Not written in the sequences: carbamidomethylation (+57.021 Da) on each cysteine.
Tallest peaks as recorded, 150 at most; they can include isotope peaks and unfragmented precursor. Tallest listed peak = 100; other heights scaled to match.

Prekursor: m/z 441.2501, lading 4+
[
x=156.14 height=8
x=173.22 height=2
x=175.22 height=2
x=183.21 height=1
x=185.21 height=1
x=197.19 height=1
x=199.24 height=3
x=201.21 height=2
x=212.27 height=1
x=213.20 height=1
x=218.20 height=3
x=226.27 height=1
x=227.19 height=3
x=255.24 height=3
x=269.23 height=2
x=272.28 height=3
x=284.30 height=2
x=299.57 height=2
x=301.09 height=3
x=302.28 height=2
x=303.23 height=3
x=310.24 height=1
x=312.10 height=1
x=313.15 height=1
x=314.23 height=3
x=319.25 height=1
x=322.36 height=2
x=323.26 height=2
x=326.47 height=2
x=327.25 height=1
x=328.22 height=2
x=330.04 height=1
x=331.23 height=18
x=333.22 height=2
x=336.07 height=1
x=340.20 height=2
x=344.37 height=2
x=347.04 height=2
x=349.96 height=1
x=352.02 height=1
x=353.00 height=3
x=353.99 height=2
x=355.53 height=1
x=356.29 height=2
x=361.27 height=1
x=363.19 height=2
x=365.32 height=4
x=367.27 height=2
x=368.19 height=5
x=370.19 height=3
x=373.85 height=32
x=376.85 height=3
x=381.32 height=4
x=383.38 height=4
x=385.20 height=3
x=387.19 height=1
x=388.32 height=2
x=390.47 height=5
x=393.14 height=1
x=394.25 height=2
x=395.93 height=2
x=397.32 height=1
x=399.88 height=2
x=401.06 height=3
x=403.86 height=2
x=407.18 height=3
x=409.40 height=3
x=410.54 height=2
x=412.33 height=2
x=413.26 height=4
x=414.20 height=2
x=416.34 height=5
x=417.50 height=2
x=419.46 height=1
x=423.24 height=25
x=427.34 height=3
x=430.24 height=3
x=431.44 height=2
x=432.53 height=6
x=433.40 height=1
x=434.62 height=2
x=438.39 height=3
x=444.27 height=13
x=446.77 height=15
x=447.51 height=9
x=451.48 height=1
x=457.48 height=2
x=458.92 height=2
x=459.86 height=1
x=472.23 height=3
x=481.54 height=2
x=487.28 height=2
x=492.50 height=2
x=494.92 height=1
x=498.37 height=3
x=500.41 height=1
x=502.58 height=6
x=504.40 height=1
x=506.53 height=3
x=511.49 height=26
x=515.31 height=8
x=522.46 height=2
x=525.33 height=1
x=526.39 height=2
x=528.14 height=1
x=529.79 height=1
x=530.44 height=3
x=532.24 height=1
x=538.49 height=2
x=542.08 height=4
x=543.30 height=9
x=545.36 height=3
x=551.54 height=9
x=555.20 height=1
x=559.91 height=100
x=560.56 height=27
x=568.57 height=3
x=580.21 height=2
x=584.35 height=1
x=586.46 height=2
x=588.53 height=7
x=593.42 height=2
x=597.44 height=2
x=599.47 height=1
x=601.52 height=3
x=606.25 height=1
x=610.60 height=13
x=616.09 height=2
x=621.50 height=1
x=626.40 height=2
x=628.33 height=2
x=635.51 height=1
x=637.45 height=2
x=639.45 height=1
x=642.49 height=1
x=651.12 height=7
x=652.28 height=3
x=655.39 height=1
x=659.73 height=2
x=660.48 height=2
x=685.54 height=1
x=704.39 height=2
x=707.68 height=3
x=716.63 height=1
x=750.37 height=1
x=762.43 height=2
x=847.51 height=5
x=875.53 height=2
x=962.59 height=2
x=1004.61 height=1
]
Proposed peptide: CGLLVTPELTRLHPR (0.99)
Calculated mass: 1760.9720 Da | Precursor error: -0.4 ppm | Matched intensity: 40% | Bond coverage: 10 of 14 | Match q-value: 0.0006 | From protein: Myomesin-2 (MYOM2, A0A6J0SPQ0) | Species: Pogona vitticeps
Peak assignments: 218.20 = b(2) | 272.28 = y(2) | 303.23 = a(3) | 331.23 = b(3) | 373.85 = y(9)^3 | 409.40 = y(3) | 444.27 = b(4) | 446.77 = y(7)^2 | 511.49 = y(8)^2 | 522.46 = y(4) | 543.30 = b(5) | 559.91 = y(9)^2 | 610.60 = y(10)^2

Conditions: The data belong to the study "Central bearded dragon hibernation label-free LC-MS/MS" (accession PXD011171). The material is from Pogona vitticeps. enzyme=trypsin. For these measurements the instrument was Orbitrap Fusion Lumos. Fragment tolerance: 0.5 m/z.